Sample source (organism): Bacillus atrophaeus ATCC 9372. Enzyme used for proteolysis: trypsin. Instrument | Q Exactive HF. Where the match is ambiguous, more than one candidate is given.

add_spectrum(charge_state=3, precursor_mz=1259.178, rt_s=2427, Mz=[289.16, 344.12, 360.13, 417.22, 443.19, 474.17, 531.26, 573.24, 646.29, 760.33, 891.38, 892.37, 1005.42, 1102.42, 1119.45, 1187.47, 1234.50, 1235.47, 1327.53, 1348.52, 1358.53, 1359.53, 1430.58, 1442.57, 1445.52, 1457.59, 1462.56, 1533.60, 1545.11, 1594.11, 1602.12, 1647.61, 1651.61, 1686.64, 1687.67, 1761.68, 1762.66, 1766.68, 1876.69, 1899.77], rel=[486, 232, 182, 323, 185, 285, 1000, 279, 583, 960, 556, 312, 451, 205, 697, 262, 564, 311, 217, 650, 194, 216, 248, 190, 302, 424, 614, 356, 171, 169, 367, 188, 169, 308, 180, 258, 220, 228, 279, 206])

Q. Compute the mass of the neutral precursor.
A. 3774.512 Da, from (m/z − 1.00728) × 3.

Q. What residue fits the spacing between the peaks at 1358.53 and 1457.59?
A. Observed difference: 99.06. Matching residue: valine (V). Residue mass: 99.07.

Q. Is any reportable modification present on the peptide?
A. None to report.

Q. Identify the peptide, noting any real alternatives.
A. {"NMNNVDNDRNGNVNDNVDNNANNDNNMNDNQNR": "99%"}

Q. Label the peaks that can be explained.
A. y2 289.16, y3 417.22, y4 531.26, y5 646.29, y6 760.33, y7 891.38, y8 1005.42, y9 1119.45, y10 1234.50, y11 1348.52, y12 1462.56, y13 1533.60, y15 1761.68, y16 1876.69, y28²⁺ 1602.12, b3 360.13, b4 474.17, b5 573.24, b10 1187.47, b12 1358.53, b13 1457.59, b17 1899.77, y9-NH3 1102.42, y12-NH3 1445.52, b16-NH3²⁺ 892.37, int(NDN) 344.12, int(NNVD) 443.19, b12 13C 1359.53

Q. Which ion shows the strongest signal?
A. m/z 531.26: y4, the last 4 residues (NQNR), charge 1+.